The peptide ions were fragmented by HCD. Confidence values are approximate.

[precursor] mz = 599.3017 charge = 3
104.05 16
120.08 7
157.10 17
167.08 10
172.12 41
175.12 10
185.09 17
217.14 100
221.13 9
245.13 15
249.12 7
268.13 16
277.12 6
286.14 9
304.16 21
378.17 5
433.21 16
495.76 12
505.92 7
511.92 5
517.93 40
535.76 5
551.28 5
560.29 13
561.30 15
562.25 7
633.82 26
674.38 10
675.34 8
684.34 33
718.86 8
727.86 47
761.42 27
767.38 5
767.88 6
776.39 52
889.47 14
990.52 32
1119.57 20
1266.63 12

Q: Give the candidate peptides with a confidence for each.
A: MLPSTFETQSLKEER
Probability correct: 99%
Alternative assignments: none close

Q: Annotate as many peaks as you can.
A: 217.14 a2; 776.39 y13(2+); 727.86 y12(2+); 517.93 y13(3+); 684.34 y11(2+); 990.52 y8; 761.42 y6; 633.82 y10(2+); 304.16 y2; 1119.57 y9; 185.09 int PS; 157.10 int PS-28; 268.13 int PST-18; 104.05 Imm-M; 433.21 y3; 245.13 b2; 561.30 y4; 889.47 y7; 560.29 y9(2+); 1266.63 y10; 495.76 y8(2+); 175.12 y1; 167.08 int PS-18; 674.38 y5; 221.13 int TF-28; 286.14 int PST; 675.34 y11-18(2+); 718.86 y12-18(2+); 120.08 Imm-F; 562.25 int PSTFE; 249.12 int TF; 767.88 y13-18(2+) iso1; 277.12 int FE; 767.38 y13-18(2+); 551.28 y9-18(2+); 378.17 int TFE